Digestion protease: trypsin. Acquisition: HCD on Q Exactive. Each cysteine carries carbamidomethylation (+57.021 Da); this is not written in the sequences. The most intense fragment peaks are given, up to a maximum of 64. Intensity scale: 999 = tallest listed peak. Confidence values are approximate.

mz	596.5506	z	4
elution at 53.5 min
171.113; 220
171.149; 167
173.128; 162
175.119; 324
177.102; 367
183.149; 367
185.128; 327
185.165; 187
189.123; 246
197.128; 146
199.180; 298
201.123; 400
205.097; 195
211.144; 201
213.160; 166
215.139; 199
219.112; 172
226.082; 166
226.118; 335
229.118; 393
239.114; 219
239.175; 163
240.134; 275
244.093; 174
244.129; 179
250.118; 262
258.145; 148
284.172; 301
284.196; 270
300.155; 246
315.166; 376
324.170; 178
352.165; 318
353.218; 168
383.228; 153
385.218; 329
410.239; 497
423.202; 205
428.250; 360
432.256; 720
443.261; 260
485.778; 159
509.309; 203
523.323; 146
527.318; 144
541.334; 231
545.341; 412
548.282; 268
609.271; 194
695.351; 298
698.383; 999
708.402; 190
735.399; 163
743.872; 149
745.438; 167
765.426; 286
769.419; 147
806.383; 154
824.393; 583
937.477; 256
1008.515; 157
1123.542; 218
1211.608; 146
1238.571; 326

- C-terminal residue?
  K, that is, lysine.

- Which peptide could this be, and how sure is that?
  IGSVALVVENYDDAIEFYTHK, 0.99

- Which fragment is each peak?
    284.17 y2+
  385.22 y3+
  548.28 y4+
  695.35 y5+
  824.39 y6+
  937.48 y7+
  1008.52 y8+
  1123.54 y9+
  1238.57 y10+
  171.11 b2+
  258.15 b3+
  428.25 b5+
  541.33 b6+
  806.38 y6-H2O+
  240.13 b3-H2O+
  410.24 b5-H2O+
  523.32 b6-H2O+
  226.12 internal GSV-H2O
  244.13 internal GSV
  284.20 internal VAL
  300.16 internal DAI
  315.17 internal GSVA

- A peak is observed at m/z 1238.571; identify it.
  The ion y10+ gives the peak at m/z 1238.571; it corresponds to the last 10 residues (DDAIEFYTHK), charge 1+.

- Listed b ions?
  b2, b3, b5 and b6.